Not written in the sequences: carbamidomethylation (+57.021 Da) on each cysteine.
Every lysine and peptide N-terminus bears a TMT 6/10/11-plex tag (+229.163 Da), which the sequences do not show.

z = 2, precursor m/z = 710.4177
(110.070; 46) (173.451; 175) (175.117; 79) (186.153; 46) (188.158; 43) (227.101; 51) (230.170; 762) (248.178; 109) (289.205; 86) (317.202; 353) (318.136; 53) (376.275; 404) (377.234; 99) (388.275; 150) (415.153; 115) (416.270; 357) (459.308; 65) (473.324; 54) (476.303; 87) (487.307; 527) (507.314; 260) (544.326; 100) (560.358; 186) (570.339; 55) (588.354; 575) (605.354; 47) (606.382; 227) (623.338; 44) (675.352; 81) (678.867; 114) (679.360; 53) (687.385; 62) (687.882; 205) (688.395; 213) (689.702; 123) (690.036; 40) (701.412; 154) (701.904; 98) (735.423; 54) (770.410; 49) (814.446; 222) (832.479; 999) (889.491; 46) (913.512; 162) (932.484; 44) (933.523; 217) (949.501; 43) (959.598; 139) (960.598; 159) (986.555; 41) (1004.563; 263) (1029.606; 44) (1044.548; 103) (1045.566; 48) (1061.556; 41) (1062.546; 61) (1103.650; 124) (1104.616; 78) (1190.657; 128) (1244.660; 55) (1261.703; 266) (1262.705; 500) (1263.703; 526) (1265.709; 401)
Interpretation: SVATPEVMK
Conf.: confident
Modifications: only the fixed ones; Chemical formula: C57[13C]8H112N12[15N]2O18S; Calculated monoisotopic mass: 1418.8209 Da; Precursor mass error: -0.0 ppm; Intensity explained: 57%; Backbone bonds with an ion: 8 of 8; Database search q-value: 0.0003; Precursor neutral mass: 1418.821 Da; Order not shown by the fragments: none
Peak annotations: 227.101 (PE internal), 230.170 (cleaved tag), 289.205 (a1), 317.202 (b1), 376.275 (y1), 388.275 (a2), 416.270 (b2), 459.308 (a3), 487.307 (b3), 507.314 (y2), 560.358 (a4), 570.339 (b4-H2O), 588.354 (b4), 606.382 (y3), 701.412 (precursor-H2O 2+), 701.904 (precursor-NH3 2+), 735.423 (y4), 814.446 (b6), 832.479 (y5), 913.512 (b7), 933.523 (y6), 986.555 (y7-H2O), 1004.563 (y7), 1044.548 (b8)

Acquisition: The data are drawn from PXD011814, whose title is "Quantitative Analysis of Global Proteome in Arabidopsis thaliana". Sample origin: Arabidopsis thaliana. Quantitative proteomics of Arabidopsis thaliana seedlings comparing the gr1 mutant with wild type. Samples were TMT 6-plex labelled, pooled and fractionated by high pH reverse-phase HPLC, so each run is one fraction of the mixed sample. Conditions of this sample: material: seedling. Digested with trypsin. Run on Q Exactive, fragmented with HCD.